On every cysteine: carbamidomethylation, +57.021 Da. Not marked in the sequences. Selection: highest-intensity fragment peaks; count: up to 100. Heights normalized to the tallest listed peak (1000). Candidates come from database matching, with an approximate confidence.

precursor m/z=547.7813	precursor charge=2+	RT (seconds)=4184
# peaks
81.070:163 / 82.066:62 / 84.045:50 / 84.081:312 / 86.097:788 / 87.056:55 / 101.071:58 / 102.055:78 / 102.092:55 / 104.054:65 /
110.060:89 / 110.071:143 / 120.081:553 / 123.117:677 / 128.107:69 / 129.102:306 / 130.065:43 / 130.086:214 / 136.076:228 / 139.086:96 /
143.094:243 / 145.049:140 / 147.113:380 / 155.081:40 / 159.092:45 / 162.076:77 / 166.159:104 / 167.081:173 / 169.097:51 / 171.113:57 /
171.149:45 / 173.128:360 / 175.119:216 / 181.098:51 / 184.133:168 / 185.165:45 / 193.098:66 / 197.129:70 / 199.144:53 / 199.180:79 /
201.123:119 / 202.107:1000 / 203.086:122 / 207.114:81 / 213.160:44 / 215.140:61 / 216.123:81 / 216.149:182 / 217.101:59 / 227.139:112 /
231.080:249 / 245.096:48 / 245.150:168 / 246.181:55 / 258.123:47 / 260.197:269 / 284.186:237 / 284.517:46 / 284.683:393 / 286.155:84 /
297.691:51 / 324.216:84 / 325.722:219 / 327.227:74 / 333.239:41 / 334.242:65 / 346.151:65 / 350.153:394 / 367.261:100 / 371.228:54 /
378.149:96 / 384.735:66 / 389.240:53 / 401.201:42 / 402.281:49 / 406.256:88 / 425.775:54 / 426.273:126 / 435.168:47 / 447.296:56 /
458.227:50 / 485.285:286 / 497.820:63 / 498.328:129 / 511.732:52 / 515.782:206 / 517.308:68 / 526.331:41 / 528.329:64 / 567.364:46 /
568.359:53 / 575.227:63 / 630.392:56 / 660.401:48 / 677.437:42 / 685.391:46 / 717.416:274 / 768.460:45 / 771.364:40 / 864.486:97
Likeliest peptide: (ac)-MGFGGTLEIK
Confidence: fairly high, 85%
Modified residues: acetylation on the N-terminus
Molecular formula: C49H79N11O15S
Monoisotopic mass: 1093.5478 Da
Explained intensity: 33%
Bond coverage: 6 of 9
Protein match: Protein transport protein Sec23A (Sec23a, Q01405)
Species: Mus musculus
Observed mass: 1093.548 Da
Order taken from the database: M1-G2, G5-L7
Annotated peaks:
84.05 → immonium E-H2O
84.08 → immonium K-NH3
86.10 → immonium L/I
102.06 → immonium E
104.05 → immonium M
120.08 → immonium F
129.10 → y1-H2O
130.09 → y1-NH3
147.11 → y1
203.09 → a2
231.08 → b2
260.20 → y2
350.15 → a3
371.23 → y3-H2O
378.15 → b3
389.24 → y3
401.20 → GTLE internal
435.17 → b4
575.23 → b6-H2O
660.40 → y6
717.42 → y7
864.49 → y8

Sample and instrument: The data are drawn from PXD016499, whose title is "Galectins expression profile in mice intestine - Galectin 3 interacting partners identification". The sample was obtained from Mus musculus. The sample: strain: C57BL/6; material: jejunum enterocytes. Protein digestion was performed with trypsin. How were the ions fragmented? By HCD.